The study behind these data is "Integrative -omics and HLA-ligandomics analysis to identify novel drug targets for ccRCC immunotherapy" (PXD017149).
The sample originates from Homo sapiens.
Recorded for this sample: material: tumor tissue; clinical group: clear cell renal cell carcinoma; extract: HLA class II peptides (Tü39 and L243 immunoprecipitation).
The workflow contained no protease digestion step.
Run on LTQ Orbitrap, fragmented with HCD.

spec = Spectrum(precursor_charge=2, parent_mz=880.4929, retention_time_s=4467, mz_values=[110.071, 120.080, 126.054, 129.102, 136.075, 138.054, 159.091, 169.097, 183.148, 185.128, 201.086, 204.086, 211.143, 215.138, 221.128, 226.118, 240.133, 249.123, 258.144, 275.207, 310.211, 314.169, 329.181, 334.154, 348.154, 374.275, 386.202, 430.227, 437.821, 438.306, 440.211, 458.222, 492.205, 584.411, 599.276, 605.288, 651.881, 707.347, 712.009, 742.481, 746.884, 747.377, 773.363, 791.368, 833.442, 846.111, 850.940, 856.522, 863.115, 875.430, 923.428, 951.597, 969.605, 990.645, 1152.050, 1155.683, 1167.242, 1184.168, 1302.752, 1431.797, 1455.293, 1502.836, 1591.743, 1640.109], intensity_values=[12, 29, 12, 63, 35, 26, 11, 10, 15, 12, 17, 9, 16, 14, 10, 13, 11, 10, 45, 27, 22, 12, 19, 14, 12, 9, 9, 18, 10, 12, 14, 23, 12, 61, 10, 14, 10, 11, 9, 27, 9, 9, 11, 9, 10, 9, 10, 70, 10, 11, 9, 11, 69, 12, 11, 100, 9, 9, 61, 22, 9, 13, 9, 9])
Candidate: SGIAEFWINGTPLVKK, high, 99%
Mods: none | Formula: C83H130N20O22 | Calculated monoisotopic mass: 1758.9669 Da | Precursor mass error: +2.5 ppm | Matched intensity: 72% | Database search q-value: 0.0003 | Organism: Homo sapiens | Measured neutral mass: 1758.971 Da
Peak annotations: imm F = 120.080, y1-H2O = 129.102, imm W = 159.091, internal-PL-CO = 183.148, internal-IA = 185.128, internal-AE = 201.086, internal-PL = 211.143, b3-H2O = 240.133, b3 = 258.144, y2 = 275.207, internal-PLV = 310.211, internal-IAE = 314.169, b4 = 329.181, internal-FW = 334.154, internal-AEF = 348.154, y3 = 374.275, internal-INGT = 386.202, a5 = 430.227, internal-PLVK = 438.306, b5-H2O = 440.211, b5 = 458.222, y5 = 584.411, b6 = 605.288, y11++ = 651.881, y7 = 742.481, b7-H2O = 773.363, b7 = 791.368, y8 = 856.522, y9-H2O = 951.597, y9 = 969.605, y10 = 1155.683, y11 = 1302.752, y12 = 1431.797, y13 = 1502.836